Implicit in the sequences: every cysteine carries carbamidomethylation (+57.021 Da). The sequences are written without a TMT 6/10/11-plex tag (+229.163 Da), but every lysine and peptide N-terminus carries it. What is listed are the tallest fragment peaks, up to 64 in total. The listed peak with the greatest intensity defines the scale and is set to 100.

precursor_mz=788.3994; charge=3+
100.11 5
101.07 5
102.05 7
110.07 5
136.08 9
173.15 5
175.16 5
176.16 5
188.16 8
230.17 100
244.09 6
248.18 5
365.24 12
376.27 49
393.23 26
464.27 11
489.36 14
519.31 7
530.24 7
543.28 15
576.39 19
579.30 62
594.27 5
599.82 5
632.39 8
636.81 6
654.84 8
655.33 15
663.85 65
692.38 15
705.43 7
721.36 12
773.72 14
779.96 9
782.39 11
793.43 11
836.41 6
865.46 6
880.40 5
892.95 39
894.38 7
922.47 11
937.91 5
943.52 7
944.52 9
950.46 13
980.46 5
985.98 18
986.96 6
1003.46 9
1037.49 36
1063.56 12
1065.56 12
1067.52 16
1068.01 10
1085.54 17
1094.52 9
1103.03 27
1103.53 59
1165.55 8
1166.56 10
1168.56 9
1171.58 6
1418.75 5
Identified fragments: none made
Possible sequences: unknown
Observed mass: 2362.176 Da

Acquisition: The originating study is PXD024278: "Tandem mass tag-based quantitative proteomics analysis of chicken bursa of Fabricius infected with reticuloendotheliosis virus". Sampled organism(s): Gallus gallus. Enzyme: trypsin. MS2 spectra: HCD, acquired on Q Exactive Plus.